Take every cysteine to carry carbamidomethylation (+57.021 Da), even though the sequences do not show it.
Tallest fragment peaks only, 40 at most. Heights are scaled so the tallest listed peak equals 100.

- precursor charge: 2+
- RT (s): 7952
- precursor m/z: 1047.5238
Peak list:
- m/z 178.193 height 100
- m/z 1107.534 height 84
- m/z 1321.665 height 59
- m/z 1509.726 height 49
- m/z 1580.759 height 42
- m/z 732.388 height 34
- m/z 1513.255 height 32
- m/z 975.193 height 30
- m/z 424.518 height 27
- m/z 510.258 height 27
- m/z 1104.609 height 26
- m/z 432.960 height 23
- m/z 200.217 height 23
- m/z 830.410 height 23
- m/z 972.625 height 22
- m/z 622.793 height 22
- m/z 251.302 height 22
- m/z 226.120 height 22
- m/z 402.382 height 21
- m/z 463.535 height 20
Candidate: ALSEIAGMTLPYDTLDQ(+0.98)VR, fairly high, 85% / other, very low, 15%
Modifications: deamidation on Q17; Calculated mass: 2093.0351 Da; Share of listed intensity explained: 38%; Bond coverage: 5 of 18; Protein match: NADH-ubiquinone oxidoreductase 75 kDa subunit, mitochondrial (NDUFS1, P28331); Species: Homo sapiens
Fragment matches: 732.388: y6+ | 1107.534: y9+ | 1321.665: y11+ | 1509.726: y13+ | 1580.759: y14+

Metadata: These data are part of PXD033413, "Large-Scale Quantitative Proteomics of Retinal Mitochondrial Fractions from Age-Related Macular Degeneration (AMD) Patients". The sample is from Homo sapiens. Experimental condition: material: retinal pigment epithelium, organelle-enriched fraction; clinical group: early AMD (Minnesota Grading System stage 2). The digest was prepared with trypsin. Instrument = Orbitrap Fusion Lumos.